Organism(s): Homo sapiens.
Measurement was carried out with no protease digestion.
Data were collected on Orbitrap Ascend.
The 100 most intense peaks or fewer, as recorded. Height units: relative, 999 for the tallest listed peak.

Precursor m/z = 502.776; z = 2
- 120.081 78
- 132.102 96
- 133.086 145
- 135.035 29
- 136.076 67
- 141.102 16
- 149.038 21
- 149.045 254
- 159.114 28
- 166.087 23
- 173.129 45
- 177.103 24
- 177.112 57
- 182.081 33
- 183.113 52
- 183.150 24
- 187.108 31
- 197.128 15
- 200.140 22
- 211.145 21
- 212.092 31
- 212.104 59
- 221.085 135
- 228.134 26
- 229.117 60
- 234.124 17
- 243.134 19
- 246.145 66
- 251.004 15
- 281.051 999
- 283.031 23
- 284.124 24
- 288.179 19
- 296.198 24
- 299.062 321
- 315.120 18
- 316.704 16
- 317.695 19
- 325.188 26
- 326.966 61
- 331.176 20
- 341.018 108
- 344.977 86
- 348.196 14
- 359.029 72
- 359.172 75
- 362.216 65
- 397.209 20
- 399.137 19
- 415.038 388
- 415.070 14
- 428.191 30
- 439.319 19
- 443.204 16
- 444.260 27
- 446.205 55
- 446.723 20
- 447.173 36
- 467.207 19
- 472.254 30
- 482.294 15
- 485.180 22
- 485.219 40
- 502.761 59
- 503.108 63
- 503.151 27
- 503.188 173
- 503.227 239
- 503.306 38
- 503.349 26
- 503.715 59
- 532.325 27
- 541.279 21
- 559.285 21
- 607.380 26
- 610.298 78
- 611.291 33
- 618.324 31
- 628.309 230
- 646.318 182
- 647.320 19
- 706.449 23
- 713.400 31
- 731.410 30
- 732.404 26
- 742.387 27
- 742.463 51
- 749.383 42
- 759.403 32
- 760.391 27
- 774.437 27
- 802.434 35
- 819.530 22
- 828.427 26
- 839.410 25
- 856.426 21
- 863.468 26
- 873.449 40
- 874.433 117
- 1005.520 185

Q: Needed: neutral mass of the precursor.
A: The expression (m/z − 1.00728) × 2 evaluates to 1003.537 Da.

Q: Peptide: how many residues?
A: Length: 9 residues.

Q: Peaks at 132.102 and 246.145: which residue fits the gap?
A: The gap comes to 114.043. The residue that fits is asparagine (N), residue mass 114.043.

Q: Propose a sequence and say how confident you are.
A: LPNFSSLNL
Estimated confidence: almost certain

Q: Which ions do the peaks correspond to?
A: immonium F = 120.081, y1 = 132.102, a2 = 183.150, b2 = 211.145, y2-H2O = 228.134, y2-NH3 = 229.117, y2 = 246.145, b3 = 325.188, a4 = 444.260, b4 = 472.254, b5-H2O = 541.279, b5 = 559.285, a6 = 618.324, b6-H2O = 628.309, b6 = 646.318, b6 iso1 = 647.320, a7 = 731.410, b7 = 759.403, b8-NH3 = 856.426, b8 = 873.449, y8-NH3 = 874.433

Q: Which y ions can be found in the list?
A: y1 and y2.

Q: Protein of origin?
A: Vimentin (VIM, P08670), residues 415 to 423.

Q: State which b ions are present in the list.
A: b2, b3, b4, b5, b6, b7 and b8.